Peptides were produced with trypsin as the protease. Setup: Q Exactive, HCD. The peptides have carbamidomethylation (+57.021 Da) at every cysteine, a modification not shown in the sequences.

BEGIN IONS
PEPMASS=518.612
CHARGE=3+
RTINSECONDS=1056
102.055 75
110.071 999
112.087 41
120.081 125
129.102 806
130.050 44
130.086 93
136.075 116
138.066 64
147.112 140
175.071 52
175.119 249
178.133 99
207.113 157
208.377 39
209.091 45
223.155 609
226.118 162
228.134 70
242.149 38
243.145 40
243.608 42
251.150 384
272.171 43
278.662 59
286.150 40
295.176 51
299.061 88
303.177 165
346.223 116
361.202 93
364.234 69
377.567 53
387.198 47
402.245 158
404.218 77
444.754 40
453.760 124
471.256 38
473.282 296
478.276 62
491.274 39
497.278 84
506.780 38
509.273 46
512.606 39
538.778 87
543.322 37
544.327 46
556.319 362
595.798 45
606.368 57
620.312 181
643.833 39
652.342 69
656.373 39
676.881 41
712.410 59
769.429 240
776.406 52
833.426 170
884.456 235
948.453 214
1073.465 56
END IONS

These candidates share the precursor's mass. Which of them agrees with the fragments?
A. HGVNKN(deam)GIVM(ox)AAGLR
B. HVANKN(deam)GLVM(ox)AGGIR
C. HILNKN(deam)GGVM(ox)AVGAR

C, sequence HILNKN(deam)GGVM(ox)AVGAR. Matches among the b and y ions: 1 for A, 4 for B and 16 for C.

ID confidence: high
Ions assigned:
m/z 110.071: imm. H
m/z 112.087: imm. R-NH3
m/z 175.119: y1
m/z 223.155: a2
m/z 228.134: int(LN)
m/z 243.145: int(NK)
m/z 251.150: b2
m/z 286.150: y3-NH3
m/z 295.176: b5-NH3²⁺
m/z 303.177: y3
m/z 346.223: b3-H2O
m/z 361.202: b6²⁺
m/z 364.234: b3
m/z 402.245: y4
m/z 471.256: int(LNKN(deam))
m/z 473.282: y5
m/z 478.276: b4
m/z 497.278: precursor-CH4SO³⁺
m/z 506.780: y11-CH4SO²⁺
m/z 512.606: precursor-H2O³⁺
m/z 538.778: y11²⁺
m/z 556.319: y6-CH4SO
m/z 595.798: y12²⁺
m/z 606.368: b5
m/z 620.312: y6
m/z 643.833: y13-NH3²⁺
m/z 652.342: y13²⁺
m/z 712.410: y8-CH4SO
m/z 769.429: y9-CH4SO
m/z 776.406: y8
m/z 833.426: y9
m/z 884.456: y10-CH4SO
m/z 948.453: y10